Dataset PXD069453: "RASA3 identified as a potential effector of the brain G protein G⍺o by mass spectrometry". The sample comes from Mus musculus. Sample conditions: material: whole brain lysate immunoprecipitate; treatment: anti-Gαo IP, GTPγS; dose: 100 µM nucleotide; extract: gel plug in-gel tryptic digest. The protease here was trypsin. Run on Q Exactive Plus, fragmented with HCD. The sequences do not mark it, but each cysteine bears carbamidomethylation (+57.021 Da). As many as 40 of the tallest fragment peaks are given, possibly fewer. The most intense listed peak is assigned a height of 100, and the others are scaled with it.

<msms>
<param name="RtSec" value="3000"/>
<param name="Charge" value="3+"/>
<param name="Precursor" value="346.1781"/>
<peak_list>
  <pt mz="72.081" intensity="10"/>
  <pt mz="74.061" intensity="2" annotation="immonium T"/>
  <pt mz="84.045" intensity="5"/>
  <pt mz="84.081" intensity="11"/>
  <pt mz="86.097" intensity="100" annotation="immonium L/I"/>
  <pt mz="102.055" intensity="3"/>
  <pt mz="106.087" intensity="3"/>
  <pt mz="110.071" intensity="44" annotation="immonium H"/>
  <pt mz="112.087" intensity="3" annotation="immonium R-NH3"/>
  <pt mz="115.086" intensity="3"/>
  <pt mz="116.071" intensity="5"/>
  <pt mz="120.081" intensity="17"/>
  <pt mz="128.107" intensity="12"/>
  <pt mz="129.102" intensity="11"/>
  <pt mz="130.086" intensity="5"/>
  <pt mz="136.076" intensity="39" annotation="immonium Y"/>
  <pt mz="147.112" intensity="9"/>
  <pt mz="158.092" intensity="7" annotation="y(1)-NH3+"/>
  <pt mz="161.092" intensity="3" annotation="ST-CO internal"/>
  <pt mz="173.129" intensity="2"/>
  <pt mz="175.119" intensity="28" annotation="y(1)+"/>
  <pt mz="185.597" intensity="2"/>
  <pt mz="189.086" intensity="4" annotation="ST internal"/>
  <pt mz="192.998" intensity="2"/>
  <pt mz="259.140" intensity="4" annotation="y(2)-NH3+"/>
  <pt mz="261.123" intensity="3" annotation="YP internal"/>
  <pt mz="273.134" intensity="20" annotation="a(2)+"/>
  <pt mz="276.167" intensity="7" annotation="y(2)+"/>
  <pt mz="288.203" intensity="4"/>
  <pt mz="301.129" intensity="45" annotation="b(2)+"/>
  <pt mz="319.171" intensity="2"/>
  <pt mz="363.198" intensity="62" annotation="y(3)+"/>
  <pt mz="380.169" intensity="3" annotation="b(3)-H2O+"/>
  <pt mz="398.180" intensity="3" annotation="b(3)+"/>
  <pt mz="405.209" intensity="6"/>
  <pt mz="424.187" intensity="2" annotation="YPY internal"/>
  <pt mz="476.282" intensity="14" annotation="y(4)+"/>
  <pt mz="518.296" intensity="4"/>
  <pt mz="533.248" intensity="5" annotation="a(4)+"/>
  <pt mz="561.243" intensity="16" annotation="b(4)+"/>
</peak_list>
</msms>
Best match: HYPYISTR (0.99)
Modifications: none
Calculated monoisotopic mass: 1035.5138 Da
Precursor mass error: -1.3 ppm
Source protein: Syntaxin-binding protein 1 (Stxbp1, O08599)
Residues the ladder does not order: H1-Y2